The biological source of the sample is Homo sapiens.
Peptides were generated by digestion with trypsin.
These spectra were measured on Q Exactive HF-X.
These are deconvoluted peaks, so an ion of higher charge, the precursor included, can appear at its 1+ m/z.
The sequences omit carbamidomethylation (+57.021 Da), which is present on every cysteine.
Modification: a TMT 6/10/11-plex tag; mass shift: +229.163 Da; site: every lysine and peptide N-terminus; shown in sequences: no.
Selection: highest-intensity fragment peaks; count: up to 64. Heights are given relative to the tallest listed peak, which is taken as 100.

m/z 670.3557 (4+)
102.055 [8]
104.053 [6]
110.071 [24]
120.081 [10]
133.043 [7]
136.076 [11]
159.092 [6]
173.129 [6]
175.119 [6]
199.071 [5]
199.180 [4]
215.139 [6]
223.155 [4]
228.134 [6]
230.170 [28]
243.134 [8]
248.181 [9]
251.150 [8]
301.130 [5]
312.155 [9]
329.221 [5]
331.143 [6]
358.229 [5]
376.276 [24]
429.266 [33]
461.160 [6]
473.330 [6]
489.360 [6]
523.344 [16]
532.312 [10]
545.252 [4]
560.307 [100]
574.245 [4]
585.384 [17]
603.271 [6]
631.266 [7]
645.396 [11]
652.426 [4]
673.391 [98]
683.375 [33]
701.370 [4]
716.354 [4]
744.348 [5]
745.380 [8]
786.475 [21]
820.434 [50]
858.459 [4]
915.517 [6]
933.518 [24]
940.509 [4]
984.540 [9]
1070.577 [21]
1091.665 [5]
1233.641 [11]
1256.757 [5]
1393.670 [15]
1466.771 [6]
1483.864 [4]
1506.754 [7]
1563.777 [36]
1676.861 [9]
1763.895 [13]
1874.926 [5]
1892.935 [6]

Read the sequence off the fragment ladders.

The neutral mass calculated from the precursor m/z 670.3557 and charge 4+ is 2677.394 Da.

We read the y series from the C-terminus, starting from water plus a proton (19.018):
y1 376.276: +357.258 = K(+229.16)
y2 523.344: +147.068 = F
y3 683.375: +160.031 = C(+57.02)
y4 820.434: +137.059 = H
y5 933.518: +113.084 = L/I
y6 1070.577: +137.059 = H
y7 1233.641: +163.064 = Y
y8 1393.670: +160.029 = C(+57.02)
y9 1506.754: +113.084 = L/I
y10 1563.777: +57.023 = G
y11 1676.861: +113.084 = L/I
y12 1763.895: +87.034 = S
y13 1892.935: +129.040 = E
Between the last y ion and the whole peptide (MH+): 785.47 = an unresolved gap

Beginning at a proton (1.007), read the b ions from the N-terminus:
b(n) 358.229: +357.222 = perhaps Q, or A + G, after taking off the terminal +229.16 (order unknown)
b(n) 429.266: +71.037 = A
b(n) 560.307: +131.041 = M
b(n) 673.391: +113.084 = L/I
b(n) 786.475: +113.084 = L/I
b(n) 915.517: +129.042 = E

Partial sequence: [gap 357.222]AMLLESLGLCYHLHCFK. Each L may be isoleucine.

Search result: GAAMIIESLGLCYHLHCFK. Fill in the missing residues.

357.222: [TMT6plex]-GA, 357.222 by calculation
The whole peptide comes to 2677.395 Da, against 2677.394 measured.

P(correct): 99%
Ion assignments: b(4) (560.307), b(5) (673.391), y(4) (820.434), y(10) (1563.777), b(3) (429.266), y(3) (683.375), whole tag (230.170), imm(H) (110.071), y(1) (376.276), y(5) (933.518), y(6) (1070.577), b(6) (786.475), y(2) (523.344), y(8) (1393.670), y(12) (1763.895), a(5) (645.396), y(7) (1233.641), imm(Y) (136.076), imm(F) (120.081), a(4) (532.312), y(11) (1676.861), b(8)-H2O (984.540), imm(E) (102.055), internal-IE (243.134), internal-HL (251.150), imm(C(cam)) (133.043), y(9) (1506.754), y(13) (1892.935), internal-GLC (331.143), internal-CYH (461.160), imm(M) (104.053), b(7) (915.517), internal-IE-CO (215.139), b(2) (358.229), internal-YH (301.130), y(13)-H2O (1874.926), internal-HL-CO (223.155), internal-LCYH (574.245)